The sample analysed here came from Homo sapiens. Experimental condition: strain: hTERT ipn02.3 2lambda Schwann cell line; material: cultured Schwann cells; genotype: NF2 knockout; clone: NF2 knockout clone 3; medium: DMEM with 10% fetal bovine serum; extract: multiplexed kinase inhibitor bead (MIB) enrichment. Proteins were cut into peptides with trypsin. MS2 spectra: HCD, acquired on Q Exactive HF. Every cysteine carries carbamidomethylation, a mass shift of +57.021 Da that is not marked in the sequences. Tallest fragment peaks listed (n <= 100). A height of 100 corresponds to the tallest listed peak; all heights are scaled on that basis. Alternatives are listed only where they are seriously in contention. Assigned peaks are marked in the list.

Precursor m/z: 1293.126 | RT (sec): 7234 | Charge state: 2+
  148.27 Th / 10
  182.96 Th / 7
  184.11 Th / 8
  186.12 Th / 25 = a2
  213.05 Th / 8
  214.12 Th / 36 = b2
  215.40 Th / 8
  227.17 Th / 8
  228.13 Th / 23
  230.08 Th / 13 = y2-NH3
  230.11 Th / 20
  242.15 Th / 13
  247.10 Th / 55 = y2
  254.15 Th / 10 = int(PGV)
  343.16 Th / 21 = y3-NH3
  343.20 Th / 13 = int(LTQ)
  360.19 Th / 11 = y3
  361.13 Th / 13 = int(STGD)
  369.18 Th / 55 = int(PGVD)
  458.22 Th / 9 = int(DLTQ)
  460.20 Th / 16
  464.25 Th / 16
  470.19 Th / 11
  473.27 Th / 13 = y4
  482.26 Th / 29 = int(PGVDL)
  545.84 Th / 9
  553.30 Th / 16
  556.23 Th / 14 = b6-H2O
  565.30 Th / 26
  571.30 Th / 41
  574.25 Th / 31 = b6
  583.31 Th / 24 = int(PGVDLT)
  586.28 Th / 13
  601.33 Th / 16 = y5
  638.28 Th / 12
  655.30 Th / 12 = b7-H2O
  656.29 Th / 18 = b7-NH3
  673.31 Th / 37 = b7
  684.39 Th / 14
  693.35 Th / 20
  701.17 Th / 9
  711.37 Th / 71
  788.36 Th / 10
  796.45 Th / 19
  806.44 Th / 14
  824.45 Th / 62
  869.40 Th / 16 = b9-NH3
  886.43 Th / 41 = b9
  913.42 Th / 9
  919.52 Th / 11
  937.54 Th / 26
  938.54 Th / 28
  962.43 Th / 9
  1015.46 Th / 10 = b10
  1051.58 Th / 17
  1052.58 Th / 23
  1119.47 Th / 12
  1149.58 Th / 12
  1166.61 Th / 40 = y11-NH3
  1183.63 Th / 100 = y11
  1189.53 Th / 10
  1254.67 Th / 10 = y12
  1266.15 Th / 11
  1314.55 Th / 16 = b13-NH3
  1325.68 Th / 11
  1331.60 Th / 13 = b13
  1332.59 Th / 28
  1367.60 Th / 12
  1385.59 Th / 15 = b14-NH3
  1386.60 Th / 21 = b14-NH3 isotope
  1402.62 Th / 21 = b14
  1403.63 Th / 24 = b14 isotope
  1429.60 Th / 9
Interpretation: NVSTGDVNVEMNAAPGVDLTQLLNN (confidence 0.90)
Modified residues: none | Theoretical neutral mass: 2584.2439 Da | Matched intensity: 52% | Protein: Keratin, type I cytoskeletal 10 (KRT10, P13645) | Specificity: one end was not made by the enzyme